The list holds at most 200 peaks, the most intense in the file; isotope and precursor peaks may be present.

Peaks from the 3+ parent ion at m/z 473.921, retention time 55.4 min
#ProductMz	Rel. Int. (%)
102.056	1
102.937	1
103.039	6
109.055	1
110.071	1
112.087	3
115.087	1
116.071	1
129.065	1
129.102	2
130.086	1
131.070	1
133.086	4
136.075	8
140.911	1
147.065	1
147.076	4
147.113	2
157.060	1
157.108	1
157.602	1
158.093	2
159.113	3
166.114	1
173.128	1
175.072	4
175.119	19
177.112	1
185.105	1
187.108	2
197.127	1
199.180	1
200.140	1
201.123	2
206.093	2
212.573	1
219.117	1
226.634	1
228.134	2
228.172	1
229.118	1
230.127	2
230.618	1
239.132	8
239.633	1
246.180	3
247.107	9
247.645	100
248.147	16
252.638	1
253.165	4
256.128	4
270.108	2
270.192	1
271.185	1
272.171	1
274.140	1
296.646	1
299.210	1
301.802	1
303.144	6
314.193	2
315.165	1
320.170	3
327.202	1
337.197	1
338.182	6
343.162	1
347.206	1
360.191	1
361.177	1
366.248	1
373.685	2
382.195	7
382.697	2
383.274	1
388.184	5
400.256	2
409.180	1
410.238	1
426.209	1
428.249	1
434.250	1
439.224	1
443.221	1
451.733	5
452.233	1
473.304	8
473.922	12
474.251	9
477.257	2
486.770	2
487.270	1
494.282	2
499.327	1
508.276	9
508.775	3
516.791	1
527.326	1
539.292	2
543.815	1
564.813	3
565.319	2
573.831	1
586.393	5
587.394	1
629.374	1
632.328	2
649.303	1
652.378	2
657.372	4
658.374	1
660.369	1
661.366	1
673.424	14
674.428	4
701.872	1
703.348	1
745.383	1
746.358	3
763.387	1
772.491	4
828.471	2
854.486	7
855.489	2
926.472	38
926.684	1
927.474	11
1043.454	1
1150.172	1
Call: [-17.0265]-QYLLRPGDYRR (99%)
Mods: cyclisation to pyroglutamate on the N-terminus
Molecular formula: C64H98N20O17
Bond coverage: 5 of 10
Residues whose order the peaks leave open: Q1-L3, L4-R5, P6-D8
Peak labels: 175.12 is y1; 166.11 is y2^2; 494.28 is y3; 247.65 is y3^2; 763.39 is y6; 382.20 is y6^2; 516.79 is y8^2; 388.18 is b3; 657.37 is b5; 926.47 is b8; 157.11 is y1-18; 158.09 is y1-17; 314.19 is y2-17; 157.60 is y2-17^2; 477.26 is y3-17; 239.13 is y3-17^2; 296.65 is y4-17^2; 649.30 is y5-17; 746.36 is y6-17; 373.69 is y6-17^2; 451.73 is y7-17^2; 508.28 is y8-17^2; 564.81 is y9-17^2; 247.11 is a2; 360.19 is a3; 629.37 is a5; 473.92 is precursor^3; 270.11 is PGD internal; 270.19 is LR internal; 320.17 is YR internal; 383.27 is LLR internal; 426.21 is RPGD internal; 112.09 is immonium R-17; 136.08 is immonium Y; 239.63 is y3-17^2 13C; 248.15 is y3^2 13C; 382.70 is y6^2 13C; 452.23 is y7-17^2 13C; 474.25 is precursor^3 13C; 508.78 is y8-17^2 13C; 565.32 is y9-17^2 13C; 658.37 is b5 13C; 927.47 is b8 13C
Probably mixed in: SSVSLGGIVK [z=2] - 147.11 is y1; 175.07 is b2; 246.18 is y2; 274.14 is b3; 473.30 is y5; 586.39 is y6; 673.42 is y7; 772.49 is y8

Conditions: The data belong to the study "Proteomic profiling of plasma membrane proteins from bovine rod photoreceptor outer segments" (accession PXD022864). Species listed for the study: Bos taurus and Mus musculus. Sample conditions: material: retina serial section; section number: 1. For digestion, trypsin was used. Peptides were fragmented with HCD and the spectra were recorded on Q Exactive HF.